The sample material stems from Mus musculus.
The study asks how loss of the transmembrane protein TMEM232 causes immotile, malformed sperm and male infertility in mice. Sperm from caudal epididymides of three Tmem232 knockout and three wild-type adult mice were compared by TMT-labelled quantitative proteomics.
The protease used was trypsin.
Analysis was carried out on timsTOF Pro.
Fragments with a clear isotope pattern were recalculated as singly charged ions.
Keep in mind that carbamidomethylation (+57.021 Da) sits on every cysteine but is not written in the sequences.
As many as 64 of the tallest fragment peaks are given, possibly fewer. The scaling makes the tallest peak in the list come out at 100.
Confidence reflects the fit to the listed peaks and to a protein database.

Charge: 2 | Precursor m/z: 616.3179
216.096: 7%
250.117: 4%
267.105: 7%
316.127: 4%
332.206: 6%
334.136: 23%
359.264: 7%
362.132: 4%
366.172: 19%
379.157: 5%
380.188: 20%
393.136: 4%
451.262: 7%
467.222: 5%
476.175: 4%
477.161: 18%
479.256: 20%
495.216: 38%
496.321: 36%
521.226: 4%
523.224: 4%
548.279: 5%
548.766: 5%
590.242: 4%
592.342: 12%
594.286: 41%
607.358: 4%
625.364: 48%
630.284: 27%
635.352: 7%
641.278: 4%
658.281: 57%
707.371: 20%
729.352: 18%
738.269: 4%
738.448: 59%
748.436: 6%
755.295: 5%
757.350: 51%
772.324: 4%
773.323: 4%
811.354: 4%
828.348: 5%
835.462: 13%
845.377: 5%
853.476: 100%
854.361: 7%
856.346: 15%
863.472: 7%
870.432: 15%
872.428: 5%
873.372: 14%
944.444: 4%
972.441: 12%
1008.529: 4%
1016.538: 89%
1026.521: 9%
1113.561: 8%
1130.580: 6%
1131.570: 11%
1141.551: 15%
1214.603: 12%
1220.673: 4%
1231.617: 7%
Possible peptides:
  TNYDIEHVIK (secure, 99%)
Modifications: none | Monoisotopic mass: 1230.6245 Da | Precursor mass error: -2.6 ppm | Share of listed intensity explained: 55% | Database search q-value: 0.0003 | Source protein: Annexin A6 (Anxa6, P14824) | Position in protein: 570-579 | Protein's organism: Mus musculus
Annotation: b2 at 216.096 | y3 at 359.264 | b3-NH3 at 362.132 | b3 at 379.157 | internal-IEH at 380.188 | internal-NYD at 393.136 | b4-H2O at 476.175 | b4-NH3 at 477.161 | internal-IEHV at 479.256 | internal-DIEH at 495.216 | y4 at 496.321 | internal-YDIE at 521.226 | b5-NH3 at 590.242 | y5-H2O at 607.358 | y5 at 625.364 | y6 at 738.448 | y7-H2O at 835.462 | a7 at 845.377 | y7 at 853.476 | b7-NH3 at 856.346 | b7 at 873.372 | a8 at 944.444 | b8 at 972.441 | y8 at 1016.538 | y9-NH3 at 1113.561 | y9 at 1130.580